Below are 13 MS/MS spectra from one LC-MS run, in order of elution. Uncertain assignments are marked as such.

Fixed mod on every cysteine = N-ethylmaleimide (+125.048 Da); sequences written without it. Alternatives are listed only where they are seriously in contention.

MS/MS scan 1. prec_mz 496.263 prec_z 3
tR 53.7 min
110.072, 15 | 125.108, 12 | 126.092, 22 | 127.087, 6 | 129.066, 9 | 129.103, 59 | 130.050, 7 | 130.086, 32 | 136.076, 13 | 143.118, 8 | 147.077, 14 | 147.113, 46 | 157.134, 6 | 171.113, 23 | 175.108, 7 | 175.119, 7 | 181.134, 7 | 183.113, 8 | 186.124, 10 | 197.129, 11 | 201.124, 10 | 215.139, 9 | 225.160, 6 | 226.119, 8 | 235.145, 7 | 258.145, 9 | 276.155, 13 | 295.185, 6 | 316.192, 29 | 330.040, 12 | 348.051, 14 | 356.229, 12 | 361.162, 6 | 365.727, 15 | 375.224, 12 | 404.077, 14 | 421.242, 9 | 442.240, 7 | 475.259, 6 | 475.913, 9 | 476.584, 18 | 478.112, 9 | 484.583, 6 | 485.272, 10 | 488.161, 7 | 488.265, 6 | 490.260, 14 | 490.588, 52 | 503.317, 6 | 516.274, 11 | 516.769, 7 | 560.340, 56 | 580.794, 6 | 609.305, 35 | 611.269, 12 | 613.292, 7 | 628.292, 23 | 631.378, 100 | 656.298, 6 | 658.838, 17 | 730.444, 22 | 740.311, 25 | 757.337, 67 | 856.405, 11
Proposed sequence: [+42.0106]-KVGEGDEVAGKVEK
Conf.: probable
Could also be: nothing close
Modifications: acetylation on the N-terminus; From protein: A-kinase anchor protein 200 (Akap200, Q9VLL3); Neutral mass: 1485.767 Da
Annotated peaks: 147.113 -> y1+, 276.155 -> y2+, 375.224 -> y3+, 503.317 -> y4+, 560.340 -> y5+, 631.378 -> y6+, 316.192 -> y6++, 730.444 -> y7+, 365.727 -> y7++, 516.274 -> y10++, 580.794 -> y11++, 609.305 -> y12++, 658.838 -> y13++, 171.113 -> b1+, 628.292 -> b6+, 757.337 -> b7+, 856.405 -> b8+, 129.103 -> y1-H2O+, 130.086 -> y1-NH3+, 258.145 -> y2-H2O+, 421.242 -> y8-H2O++, 611.269 -> b6-NH3+, 740.311 -> b7-NH3+, 143.118 -> a1+, 490.260 -> p-H2O+++, 490.588 -> p-NH3+++, 129.066 -> internal AG, 186.124 -> internal GK, 356.229 -> internal VAGK

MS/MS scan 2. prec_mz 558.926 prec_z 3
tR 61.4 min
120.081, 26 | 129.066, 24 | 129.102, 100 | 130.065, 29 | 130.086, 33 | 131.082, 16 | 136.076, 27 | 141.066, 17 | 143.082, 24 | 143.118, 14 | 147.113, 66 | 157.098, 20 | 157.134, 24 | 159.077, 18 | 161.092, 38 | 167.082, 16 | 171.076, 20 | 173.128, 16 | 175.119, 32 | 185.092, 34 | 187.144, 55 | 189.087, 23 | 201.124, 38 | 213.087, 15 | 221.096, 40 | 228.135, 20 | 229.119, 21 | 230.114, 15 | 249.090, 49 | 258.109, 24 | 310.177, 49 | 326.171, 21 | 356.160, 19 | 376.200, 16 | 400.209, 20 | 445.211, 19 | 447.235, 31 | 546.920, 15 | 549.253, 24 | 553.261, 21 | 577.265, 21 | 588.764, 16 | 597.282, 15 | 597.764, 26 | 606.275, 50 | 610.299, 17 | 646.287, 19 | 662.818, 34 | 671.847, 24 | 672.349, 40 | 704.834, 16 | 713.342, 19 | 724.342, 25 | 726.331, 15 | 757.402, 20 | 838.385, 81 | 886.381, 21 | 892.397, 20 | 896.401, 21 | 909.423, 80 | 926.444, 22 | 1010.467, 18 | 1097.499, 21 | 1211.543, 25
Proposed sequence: M[+15.9949]TTLNSTANNYHYK via the M+1 peak
Conf.: secure
Could also be: nothing close
Modifications: oxidation on M1; From protein: Ectopic P granules protein 5 homolog (Epg5, Q9VE34); Neutral mass: 1673.756 Da (M+1 peak)
Annotated peaks: 147.113 -> y1+, 310.177 -> y2+, 447.235 -> y3+, 610.299 -> y4+, 724.342 -> y5+, 838.385 -> y6+, 909.423 -> y7+, 1010.467 -> y8+, 1097.499 -> y9+, 549.253 -> y9++, 1211.543 -> y10+, 606.275 -> y10++, 662.818 -> y11++, 713.342 -> y12++, 249.090 -> b2+, 577.265 -> b5+, 129.102 -> y1-H2O+, 130.086 -> y1-NH3+, 892.397 -> y7-NH3+, 597.764 -> y10-NH3++, 704.834 -> y12-NH3++, 185.092 -> b2-CH4SO+, 445.211 -> b4-H2O+, 646.287 -> b6-H2O+, 221.096 -> a2+, 161.092 -> internal ST-CO, 171.076 -> internal ST-H2O, 189.087 -> internal ST, 228.135 -> internal LN, 136.076 -> immonium Y

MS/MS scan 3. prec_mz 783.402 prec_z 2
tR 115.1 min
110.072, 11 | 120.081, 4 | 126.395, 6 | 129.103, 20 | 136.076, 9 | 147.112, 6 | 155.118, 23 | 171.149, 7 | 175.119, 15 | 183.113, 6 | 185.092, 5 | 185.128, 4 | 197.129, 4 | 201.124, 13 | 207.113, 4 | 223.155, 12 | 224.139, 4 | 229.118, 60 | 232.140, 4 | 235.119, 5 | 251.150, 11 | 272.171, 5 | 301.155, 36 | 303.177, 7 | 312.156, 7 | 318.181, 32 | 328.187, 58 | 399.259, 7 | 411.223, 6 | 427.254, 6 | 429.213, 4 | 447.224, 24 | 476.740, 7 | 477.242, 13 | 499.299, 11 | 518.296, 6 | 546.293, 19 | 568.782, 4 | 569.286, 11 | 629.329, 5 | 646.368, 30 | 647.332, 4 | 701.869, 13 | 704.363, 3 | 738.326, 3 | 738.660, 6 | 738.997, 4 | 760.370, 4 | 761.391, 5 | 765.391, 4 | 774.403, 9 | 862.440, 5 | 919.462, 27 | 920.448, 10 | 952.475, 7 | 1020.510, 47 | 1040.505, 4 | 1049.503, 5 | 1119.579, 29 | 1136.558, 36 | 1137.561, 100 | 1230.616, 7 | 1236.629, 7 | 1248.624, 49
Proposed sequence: [+26.0157]-YKEVTGTDFPVAGR
Conf.: favoured
Could also be: nothing close
Neutral mass: 1564.789 Da
Annotated peaks: 175.119 -> y1+, 232.140 -> y2+, 303.177 -> y3+, 499.299 -> y5+, 646.368 -> y6+, 761.391 -> y7+, 862.440 -> y8+, 919.462 -> y9+, 1020.510 -> y10+, 1119.579 -> y11+, 1248.624 -> y12+, 318.181 -> b2+, 447.224 -> b3+, 546.293 -> b4+, 704.363 -> b6+, 1230.616 -> y12-H2O+, 301.155 -> b2-NH3+, 429.213 -> b3-H2O+, 629.329 -> b5-H2O+, 1049.503 -> b9-H2O+, 518.296 -> a4+, 774.403 -> p-H2O++, 183.113 -> internal VT-H2O, 197.129 -> internal PV, 201.124 -> internal VT, 229.118 -> internal EV, 120.081 -> immonium F, 136.076 -> immonium Y

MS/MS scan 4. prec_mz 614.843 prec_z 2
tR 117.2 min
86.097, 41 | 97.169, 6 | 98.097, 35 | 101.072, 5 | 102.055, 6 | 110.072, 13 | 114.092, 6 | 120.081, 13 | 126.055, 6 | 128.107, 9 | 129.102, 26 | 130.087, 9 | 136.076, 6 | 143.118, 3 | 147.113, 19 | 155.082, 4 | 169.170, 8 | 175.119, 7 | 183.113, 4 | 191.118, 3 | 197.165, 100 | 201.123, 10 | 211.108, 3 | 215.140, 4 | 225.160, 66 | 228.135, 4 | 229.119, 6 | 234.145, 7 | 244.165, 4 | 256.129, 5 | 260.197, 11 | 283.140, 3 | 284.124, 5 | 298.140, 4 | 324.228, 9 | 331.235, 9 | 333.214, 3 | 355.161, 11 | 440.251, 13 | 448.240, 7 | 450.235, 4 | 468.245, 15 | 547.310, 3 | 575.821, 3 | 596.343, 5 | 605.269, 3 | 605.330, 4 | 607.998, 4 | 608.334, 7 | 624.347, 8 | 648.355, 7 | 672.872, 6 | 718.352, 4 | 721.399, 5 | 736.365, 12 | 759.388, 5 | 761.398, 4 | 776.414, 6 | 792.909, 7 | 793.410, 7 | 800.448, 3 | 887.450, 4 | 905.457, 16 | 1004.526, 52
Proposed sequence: [+26.0157]-VVVEQTVDVSK
Conf.: favoured
Could also be: nothing close
Neutral mass: 1227.671 Da
Annotated peaks: 147.113 -> y1+, 234.145 -> y2+, 333.214 -> y3+, 448.240 -> y4+, 547.310 -> y5+, 648.355 -> y6+, 776.414 -> y7+, 905.457 -> y8+, 1004.526 -> y9+, 225.160 -> b2+, 324.228 -> b3+, 129.102 -> y1-H2O+, 130.087 -> y1-NH3+, 759.388 -> y7-NH3+, 887.450 -> y8-H2O+, 98.097 -> a1+, 197.165 -> a2+, 183.113 -> internal TV-H2O, 201.123 -> internal TV, 211.108 -> internal VE-H2O, 229.119 -> internal VE, 101.072 -> immonium Q, 102.055 -> immonium E

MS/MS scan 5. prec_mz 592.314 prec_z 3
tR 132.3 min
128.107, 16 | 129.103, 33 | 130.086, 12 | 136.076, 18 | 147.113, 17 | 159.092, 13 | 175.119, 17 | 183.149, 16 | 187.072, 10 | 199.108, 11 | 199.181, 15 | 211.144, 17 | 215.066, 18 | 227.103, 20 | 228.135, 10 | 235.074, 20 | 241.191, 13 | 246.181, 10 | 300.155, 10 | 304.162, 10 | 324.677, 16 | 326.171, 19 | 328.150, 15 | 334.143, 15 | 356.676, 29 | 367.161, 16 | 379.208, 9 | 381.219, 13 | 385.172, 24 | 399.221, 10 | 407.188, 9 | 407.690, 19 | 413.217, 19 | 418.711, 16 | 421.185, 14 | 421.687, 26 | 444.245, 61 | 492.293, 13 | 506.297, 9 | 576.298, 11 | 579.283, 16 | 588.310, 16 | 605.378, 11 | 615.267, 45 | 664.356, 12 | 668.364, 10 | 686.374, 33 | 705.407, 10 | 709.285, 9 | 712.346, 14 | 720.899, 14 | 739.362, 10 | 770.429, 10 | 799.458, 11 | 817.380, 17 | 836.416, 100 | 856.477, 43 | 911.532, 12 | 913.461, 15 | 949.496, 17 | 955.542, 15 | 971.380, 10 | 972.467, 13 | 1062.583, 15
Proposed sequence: M[+15.9949]SVLAGHLIPYSNEVK via the M+1 peak
Conf.: secure
Could also be: nothing close
Modifications: oxidation on M1; Neutral mass: 1773.920 Da (M+1 peak)
Annotated peaks: 147.113 -> y1+, 246.181 -> y2+, 576.298 -> y5+, 739.362 -> y6+, 836.416 -> y7+, 418.711 -> y7++, 949.496 -> y8+, 1062.583 -> y9+, 664.356 -> y12++, 720.899 -> y13++, 770.429 -> y14++, 235.074 -> b2+, 334.143 -> b3+, 712.346 -> b7+, 356.676 -> b7++, 413.217 -> b8++, 129.103 -> y1-H2O+, 130.086 -> y1-NH3+, 379.208 -> internal LAGH, 136.076 -> immonium Y

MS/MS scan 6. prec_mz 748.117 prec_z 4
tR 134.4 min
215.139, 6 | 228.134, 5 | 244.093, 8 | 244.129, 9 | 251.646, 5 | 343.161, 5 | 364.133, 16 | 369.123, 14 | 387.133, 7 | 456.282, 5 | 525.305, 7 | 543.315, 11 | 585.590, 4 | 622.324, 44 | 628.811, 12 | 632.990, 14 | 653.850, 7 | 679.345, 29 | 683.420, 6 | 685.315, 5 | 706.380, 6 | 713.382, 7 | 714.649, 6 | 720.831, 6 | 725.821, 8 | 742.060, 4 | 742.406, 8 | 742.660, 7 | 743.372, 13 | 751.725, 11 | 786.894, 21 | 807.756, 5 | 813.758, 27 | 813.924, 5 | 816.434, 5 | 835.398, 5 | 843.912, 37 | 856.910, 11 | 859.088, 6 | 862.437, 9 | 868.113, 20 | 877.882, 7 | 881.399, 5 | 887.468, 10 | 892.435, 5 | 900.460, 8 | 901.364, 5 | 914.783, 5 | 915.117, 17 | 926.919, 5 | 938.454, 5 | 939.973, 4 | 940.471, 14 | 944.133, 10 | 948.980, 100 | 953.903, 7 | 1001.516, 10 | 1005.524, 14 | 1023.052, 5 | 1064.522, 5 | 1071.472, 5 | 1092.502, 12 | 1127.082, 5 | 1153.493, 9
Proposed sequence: ASCYSVDKLPLNSQNPEVTVTDRNGR via the M+1 peak
Conf.: secure
Could also be: nothing close
Modifications: only the fixed ones; Neutral mass: 2988.439 Da (M+1 peak)
Annotated peaks: 251.646 -> y4++, 622.324 -> y11++, 679.345 -> y12++, 743.372 -> y13++, 786.894 -> y14++, 843.912 -> y15++, 900.460 -> y16++, 948.980 -> y17++, 632.990 -> y17+++, 1005.524 -> y18++, 713.382 -> y19+++, 1127.082 -> y20++, 751.725 -> y20+++, 813.758 -> y22+++, 868.113 -> y23+++, 944.133 -> y24+++, 387.133 -> b3+, 1092.502 -> b9+, 835.398 -> y15-NH3++, 939.973 -> y17-H2O++, 940.471 -> y17-NH3++, 369.123 -> b3-H2O+, 228.134 -> internal LN, 244.129 -> internal DK, 456.282 -> internal VDKL

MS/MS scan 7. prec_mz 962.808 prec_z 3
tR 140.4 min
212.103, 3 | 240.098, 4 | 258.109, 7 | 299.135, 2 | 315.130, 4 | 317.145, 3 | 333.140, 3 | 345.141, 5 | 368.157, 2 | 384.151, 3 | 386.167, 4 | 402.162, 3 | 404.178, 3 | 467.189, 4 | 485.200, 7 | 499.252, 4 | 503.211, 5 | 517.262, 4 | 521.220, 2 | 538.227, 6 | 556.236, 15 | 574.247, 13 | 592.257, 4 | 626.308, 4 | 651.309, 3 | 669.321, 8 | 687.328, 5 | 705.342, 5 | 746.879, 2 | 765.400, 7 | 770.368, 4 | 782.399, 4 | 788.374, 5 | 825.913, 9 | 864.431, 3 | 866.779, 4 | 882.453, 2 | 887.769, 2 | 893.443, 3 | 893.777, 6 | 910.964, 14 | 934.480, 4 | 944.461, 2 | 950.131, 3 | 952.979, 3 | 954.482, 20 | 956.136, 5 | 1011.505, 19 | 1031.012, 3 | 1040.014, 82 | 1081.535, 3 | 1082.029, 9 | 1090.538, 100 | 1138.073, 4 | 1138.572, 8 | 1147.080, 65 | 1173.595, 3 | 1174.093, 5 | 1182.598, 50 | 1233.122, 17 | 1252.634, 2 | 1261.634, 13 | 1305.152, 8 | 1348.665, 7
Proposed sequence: STSSGTALTGNSGLSAQISVNADREAFSR via the M+2 peak
Conf.: secure
Could also be: nothing close
Modifications: none; Neutral mass: 2885.402 Da (M+2 peak)
Annotated peaks: 765.400 -> y6+, 626.308 -> y11++, 746.879 -> y13++, 782.399 -> y14++, 825.913 -> y15++, 882.453 -> y16++, 910.964 -> y17++, 954.482 -> y18++, 1011.505 -> y19++, 1040.014 -> y20++, 1090.538 -> y21++, 1147.080 -> y22++, 1182.598 -> y23++, 1233.122 -> y24++, 1261.634 -> y25++, 1305.152 -> y26++, 1348.665 -> y27++, 521.220 -> b6+, 592.257 -> b7+, 705.342 -> b8+, 1031.012 -> y20-H2O++, 1081.535 -> y21-H2O++, 1082.029 -> y21-NH3++, 1138.073 -> y22-H2O++, 1173.595 -> y23-H2O++, 1174.093 -> y23-NH3++, 1252.634 -> y25-H2O++, 258.109 -> b3-H2O+, 345.141 -> b4-H2O+, 402.162 -> b5-H2O+, 503.211 -> b6-H2O+, 574.247 -> b7-H2O+, 687.328 -> b8-H2O+, 788.374 -> b9-H2O+, 956.136 -> p-H2O+++, 317.145 -> internal SGTA, 333.140 -> internal TSSG, 1138.572 -> y22-H2O++ iso1

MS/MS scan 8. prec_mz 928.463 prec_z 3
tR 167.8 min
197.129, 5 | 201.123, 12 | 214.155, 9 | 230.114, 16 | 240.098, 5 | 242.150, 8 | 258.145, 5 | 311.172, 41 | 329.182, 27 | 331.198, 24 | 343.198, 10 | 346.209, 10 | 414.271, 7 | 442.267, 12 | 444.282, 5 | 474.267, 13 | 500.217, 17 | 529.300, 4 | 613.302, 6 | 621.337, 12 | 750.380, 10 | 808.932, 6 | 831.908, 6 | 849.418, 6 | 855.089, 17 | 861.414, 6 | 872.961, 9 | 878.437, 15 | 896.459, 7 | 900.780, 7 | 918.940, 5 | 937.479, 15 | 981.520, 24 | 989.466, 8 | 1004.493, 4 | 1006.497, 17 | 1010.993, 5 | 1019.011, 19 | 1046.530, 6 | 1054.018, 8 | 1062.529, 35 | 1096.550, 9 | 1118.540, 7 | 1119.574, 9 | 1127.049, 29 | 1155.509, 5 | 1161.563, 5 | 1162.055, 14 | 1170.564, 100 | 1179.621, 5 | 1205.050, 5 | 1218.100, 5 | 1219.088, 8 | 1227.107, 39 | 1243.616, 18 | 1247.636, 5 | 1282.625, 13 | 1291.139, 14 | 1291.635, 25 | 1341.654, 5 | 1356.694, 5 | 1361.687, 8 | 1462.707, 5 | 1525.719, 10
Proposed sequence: VTQLSESYEQRVNQLQQEFGAAQK via the M+2 peak
Conf.: secure
Could also be: nothing close
Modifications: none; From protein: Muscle-specific protein 300 kDa (Msp300, M9MRD1); Neutral mass: 2782.367 Da (M+2 peak)
Annotated peaks: 346.209 -> y3+, 474.267 -> y5+, 621.337 -> y6+, 311.172 -> y6++, 750.380 -> y7+, 878.437 -> y8+, 1006.497 -> y9+, 1119.574 -> y10+, 1247.636 -> y11+, 1361.687 -> y12+, 808.932 -> y14++, 872.961 -> y15++, 937.479 -> y16++, 1019.011 -> y17++, 1062.529 -> y18++, 1127.049 -> y19++, 1170.564 -> y20++, 1227.107 -> y21++, 1291.139 -> y22++, 1341.654 -> y23++, 201.123 -> b2+, 329.182 -> b3+, 442.267 -> b4+, 529.300 -> b5+, 831.908 -> b14++, 258.145 -> y2-NH3+, 861.414 -> y8-NH3+, 989.466 -> y9-NH3+, 1054.018 -> y18-NH3++, 1118.540 -> y19-NH3++, 1161.563 -> y20-H2O++, 1162.055 -> y20-NH3++, 1218.100 -> y21-H2O++, 1282.625 -> y22-NH3++, 414.271 -> a4+, 214.155 -> internal QL-CO, 230.114 -> internal TQ, 242.150 -> internal QL, 343.198 -> internal TQL, 1291.635 -> y22++ iso1

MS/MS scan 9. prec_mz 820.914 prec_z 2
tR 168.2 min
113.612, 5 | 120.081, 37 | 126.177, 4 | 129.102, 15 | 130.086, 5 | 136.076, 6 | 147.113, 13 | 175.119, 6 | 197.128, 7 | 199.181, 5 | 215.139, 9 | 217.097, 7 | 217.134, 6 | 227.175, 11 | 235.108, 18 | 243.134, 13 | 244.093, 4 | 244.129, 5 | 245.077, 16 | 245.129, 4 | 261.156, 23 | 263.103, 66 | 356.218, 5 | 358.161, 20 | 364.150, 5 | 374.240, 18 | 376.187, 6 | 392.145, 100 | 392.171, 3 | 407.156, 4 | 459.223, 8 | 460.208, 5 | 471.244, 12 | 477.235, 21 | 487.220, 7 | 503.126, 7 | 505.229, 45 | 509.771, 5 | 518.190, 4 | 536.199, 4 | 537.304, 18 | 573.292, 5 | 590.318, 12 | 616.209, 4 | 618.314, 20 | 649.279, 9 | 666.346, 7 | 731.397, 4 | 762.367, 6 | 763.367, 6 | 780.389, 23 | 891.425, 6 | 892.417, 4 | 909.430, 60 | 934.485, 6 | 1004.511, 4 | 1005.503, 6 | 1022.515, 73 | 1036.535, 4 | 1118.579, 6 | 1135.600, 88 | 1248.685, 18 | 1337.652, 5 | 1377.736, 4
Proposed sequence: FDEILIENEYLNK via the M+1 peak
Conf.: secure
Could also be: nothing close
Modifications: none; From protein: Golgin-245 (Golgin245, Q9W1R3); Neutral mass: 1639.813 Da (M+1 peak)
Annotated peaks: 147.113 -> y1+, 261.156 -> y2+, 374.240 -> y3+, 537.304 -> y4+, 666.346 -> y5+, 780.389 -> y6+, 909.430 -> y7+, 1022.515 -> y8+, 1135.600 -> y9+, 1248.685 -> y10+, 1377.736 -> y11+, 263.103 -> b2+, 392.145 -> b3+, 505.229 -> b4+, 618.314 -> b5+, 731.397 -> b6+, 129.102 -> y1-H2O+, 130.086 -> y1-NH3+, 244.129 -> y2-NH3+, 763.367 -> y6-NH3+, 891.425 -> y7-H2O+, 1004.511 -> y8-H2O+, 1118.579 -> y9-NH3+, 487.220 -> b4-H2O+, 235.108 -> a2+, 364.150 -> a3+, 477.235 -> a4+, 590.318 -> a5+, 199.181 -> internal IL-CO, 215.139 -> internal EI-CO, 227.175 -> internal IL, 243.134 -> internal EI, 244.093 -> internal EN, 245.077 -> internal DE, 356.218 -> internal EIL, 358.161 -> internal DEI, 407.156 -> internal NEY, 471.244 -> internal DEIL, 536.199 -> internal ENEY, 120.081 -> immonium F, 136.076 -> immonium Y

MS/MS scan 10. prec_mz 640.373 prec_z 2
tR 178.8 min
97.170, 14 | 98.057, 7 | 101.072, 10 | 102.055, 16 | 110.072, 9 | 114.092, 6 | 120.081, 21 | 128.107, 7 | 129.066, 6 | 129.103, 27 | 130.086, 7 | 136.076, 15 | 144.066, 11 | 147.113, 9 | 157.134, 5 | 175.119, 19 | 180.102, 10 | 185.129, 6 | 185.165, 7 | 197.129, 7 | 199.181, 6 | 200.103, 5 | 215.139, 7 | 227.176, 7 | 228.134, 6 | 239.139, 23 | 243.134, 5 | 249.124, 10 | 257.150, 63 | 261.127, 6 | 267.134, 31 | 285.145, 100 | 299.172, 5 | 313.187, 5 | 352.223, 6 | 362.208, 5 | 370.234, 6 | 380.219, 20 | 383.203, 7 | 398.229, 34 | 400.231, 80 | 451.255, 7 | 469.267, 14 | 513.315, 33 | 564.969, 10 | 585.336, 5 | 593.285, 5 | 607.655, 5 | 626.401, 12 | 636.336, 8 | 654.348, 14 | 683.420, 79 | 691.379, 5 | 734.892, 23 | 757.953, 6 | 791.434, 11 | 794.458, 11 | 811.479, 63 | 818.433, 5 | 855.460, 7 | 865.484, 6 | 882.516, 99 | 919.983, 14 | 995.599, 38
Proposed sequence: [+42.0106]-ELLAQGLLPQR
Conf.: favoured
Could also be: nothing close
Neutral mass: 1278.731 Da
Annotated peaks: 175.119 -> y1+, 400.231 -> y3+, 513.315 -> y4+, 626.401 -> y5+, 683.420 -> y6+, 811.479 -> y7+, 882.516 -> y8+, 995.599 -> y9+, 285.145 -> b2+, 398.229 -> b3+, 469.267 -> b4+, 654.348 -> b6+, 383.203 -> y3-NH3+, 794.458 -> y7-NH3+, 865.484 -> y8-NH3+, 267.134 -> b2-H2O+, 380.219 -> b3-H2O+, 451.255 -> b4-H2O+, 636.336 -> b6-H2O+, 144.066 -> a1+, 257.150 -> a2+, 370.234 -> a3+, 157.134 -> internal LA-CO, 185.129 -> internal LA, 199.181 -> internal LL-CO, 200.103 -> internal AQ, 227.176 -> internal LL, 299.172 -> internal QGL, 313.187 -> internal LAQ, 101.072 -> immonium Q, 102.055 -> immonium E

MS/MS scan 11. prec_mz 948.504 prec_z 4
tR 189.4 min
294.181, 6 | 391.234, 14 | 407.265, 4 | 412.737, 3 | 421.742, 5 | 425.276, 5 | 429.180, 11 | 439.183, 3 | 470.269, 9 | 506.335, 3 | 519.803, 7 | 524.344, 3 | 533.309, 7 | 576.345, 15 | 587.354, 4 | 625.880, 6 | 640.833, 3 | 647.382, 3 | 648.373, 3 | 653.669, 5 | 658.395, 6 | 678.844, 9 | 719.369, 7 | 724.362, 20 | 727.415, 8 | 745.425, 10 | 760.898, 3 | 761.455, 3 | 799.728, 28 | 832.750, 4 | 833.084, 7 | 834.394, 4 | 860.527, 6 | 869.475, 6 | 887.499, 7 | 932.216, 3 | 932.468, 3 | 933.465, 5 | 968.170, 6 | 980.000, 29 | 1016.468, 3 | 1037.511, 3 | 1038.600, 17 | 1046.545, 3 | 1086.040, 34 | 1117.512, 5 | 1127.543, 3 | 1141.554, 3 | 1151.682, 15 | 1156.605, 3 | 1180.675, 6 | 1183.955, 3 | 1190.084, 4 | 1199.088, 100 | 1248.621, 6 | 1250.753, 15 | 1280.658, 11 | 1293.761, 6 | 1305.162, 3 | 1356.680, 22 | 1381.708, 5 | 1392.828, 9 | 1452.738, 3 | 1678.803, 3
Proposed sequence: AAPPPVPVASPPVLVPEPDPTEHLTPHLVDTSEVAGR via the M+2 peak
Conf.: probable
Could also be: nothing close
Modifications: none; Neutral mass: 3789.987 Da (M+2 peak)
Annotated peaks: 719.369 -> y7+, 834.394 -> y8+, 933.465 -> y9+, 1046.545 -> y10+, 1280.658 -> y12+, 640.833 -> y12++, 1381.708 -> y13+, 980.000 -> y18++, 653.669 -> y18+++, 1037.511 -> y19++, 1086.040 -> y20++, 724.362 -> y20+++, 1199.088 -> y22++, 799.728 -> y22+++, 1248.621 -> y23++, 832.750 -> y23+++, 1305.162 -> y24++, 968.170 -> y27+++, 1183.955 -> y34+++, 533.309 -> b6+, 887.499 -> b10+, 1180.675 -> b13+, 1293.761 -> b14+, 1392.828 -> b15+, 1141.554 -> y21-H2O++, 1190.084 -> y22-H2O++, 294.181 -> internal PPV, 391.234 -> internal PPPV, 407.265 -> internal PPVL, 439.183 -> internal PEPD, 506.335 -> internal PPVLV, 587.354 -> internal PPPVPV, 833.084 -> y23+++ iso1

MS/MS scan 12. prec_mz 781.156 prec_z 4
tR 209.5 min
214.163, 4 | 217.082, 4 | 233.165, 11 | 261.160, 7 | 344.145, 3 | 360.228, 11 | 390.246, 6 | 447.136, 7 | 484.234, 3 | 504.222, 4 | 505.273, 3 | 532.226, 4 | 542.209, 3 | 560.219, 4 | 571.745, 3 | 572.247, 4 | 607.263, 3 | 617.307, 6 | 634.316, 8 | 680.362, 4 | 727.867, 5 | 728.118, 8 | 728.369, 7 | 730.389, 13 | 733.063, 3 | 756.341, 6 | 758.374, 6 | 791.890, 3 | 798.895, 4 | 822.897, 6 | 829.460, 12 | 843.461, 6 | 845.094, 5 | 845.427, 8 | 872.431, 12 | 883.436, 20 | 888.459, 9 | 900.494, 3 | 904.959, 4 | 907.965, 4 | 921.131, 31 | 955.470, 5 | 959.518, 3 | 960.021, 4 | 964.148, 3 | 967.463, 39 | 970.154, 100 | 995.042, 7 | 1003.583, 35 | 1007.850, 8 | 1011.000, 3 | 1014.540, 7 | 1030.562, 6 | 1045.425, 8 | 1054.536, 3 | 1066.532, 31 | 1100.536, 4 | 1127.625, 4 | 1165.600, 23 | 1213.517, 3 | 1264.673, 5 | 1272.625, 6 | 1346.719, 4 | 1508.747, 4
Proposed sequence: VIFLDENLRPDTAKDEVVVWFEDSKR via the M+1 peak
Conf.: secure
Could also be: nothing close
Modifications: none; Neutral mass: 3120.595 Da (M+1 peak)
Annotated peaks: 390.246 -> y3+, 505.273 -> y4+, 634.316 -> y5+, 967.463 -> y7+, 484.234 -> y7++, 1066.532 -> y8+, 1165.600 -> y9+, 1264.673 -> y10+, 1508.747 -> y12+, 904.959 -> y15++, 1011.000 -> y17++, 845.094 -> y21+++, 883.436 -> y22+++, 921.131 -> y23+++, 970.154 -> y24+++, 727.867 -> y24++++, 1007.850 -> y25+++, 360.228 -> b3+, 845.427 -> y14-H2O++, 217.082 -> internal DT, 233.165 -> internal IF-CO, 261.160 -> internal IF, 344.145 -> internal DEV, 728.118 -> y24++++ iso1, 728.369 -> y24++++ iso2

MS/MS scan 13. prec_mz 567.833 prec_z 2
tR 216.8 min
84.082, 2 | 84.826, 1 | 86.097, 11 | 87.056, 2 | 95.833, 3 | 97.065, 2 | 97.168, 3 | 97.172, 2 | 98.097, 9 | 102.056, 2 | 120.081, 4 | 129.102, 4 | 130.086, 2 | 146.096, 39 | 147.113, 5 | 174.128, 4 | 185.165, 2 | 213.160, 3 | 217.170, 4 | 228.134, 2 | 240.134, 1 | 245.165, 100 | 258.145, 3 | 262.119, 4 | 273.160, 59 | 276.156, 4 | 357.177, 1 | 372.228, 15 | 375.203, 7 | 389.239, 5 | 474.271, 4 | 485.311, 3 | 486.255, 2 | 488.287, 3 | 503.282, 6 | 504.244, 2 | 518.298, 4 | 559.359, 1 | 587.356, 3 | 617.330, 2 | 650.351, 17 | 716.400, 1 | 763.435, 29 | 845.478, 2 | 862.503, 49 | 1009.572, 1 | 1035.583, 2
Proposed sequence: [+26.0157]-VFVIFNLEK
Conf.: favoured
Could also be: nothing close
Neutral mass: 1133.651 Da
Annotated peaks: 147.113 -> y1+, 276.156 -> y2+, 389.239 -> y3+, 503.282 -> y4+, 650.351 -> y5+, 763.435 -> y6+, 862.503 -> y7+, 1009.572 -> y8+, 273.160 -> b2+, 372.228 -> b3+, 485.311 -> b4+, 129.102 -> y1-H2O+, 130.086 -> y1-NH3+, 258.145 -> y2-H2O+, 486.255 -> y4-NH3+, 845.478 -> y7-NH3+, 98.097 -> a1+, 245.165 -> a2+, 185.165 -> internal VI-CO, 213.160 -> internal VI, 228.134 -> internal NL, 262.119 -> internal FN, 357.177 -> internal NLE, 375.203 -> internal IFN, 474.271 -> internal VIFN, 488.287 -> internal IFNL, 504.244 -> internal FNLE, 84.082 -> immonium K-NH3, 86.097 -> immonium L/I, 87.056 -> immonium N, 102.056 -> immonium E, 120.081 -> immonium F

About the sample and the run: Sample species: Drosophila melanogaster. The proteins were cleaved with trypsin. Fragmentation was carried out by HCD, with Q Exactive Plus as the instrument.